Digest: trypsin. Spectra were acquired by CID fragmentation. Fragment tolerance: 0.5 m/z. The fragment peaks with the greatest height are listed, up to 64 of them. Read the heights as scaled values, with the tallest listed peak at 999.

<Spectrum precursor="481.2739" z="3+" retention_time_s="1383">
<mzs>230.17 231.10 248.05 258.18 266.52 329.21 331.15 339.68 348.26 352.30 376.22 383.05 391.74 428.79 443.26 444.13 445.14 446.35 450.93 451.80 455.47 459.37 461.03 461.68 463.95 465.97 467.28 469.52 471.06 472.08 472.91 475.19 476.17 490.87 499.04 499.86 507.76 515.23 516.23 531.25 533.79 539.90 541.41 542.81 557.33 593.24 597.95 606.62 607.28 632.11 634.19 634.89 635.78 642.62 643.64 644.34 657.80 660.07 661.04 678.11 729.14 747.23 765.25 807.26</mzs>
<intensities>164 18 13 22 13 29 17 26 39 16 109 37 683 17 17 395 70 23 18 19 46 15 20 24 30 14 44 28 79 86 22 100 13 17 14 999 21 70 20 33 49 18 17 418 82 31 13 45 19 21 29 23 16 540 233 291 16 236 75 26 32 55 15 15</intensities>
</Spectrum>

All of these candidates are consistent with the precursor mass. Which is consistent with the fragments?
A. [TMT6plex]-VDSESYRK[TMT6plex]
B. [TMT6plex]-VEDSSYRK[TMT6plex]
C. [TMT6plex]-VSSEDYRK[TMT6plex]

Answer: A ([TMT6plex]-VDSESYRK[TMT6plex]). Matched b and y ions stand at 12 for A, 9 for B and 8 for C.

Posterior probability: 0.99
Peak labels:
376.22 y1
391.74 y4++
499.86 y6++
557.33 y7++
329.21 b1
444.13 b2
531.25 b3
660.07 b4
747.23 b5
533.79 b7++
515.23 y2-NH3
475.19 prec-H2O+++
445.14 b2 isotope
516.23 y2-NH3 isotope
661.04 b4 isotope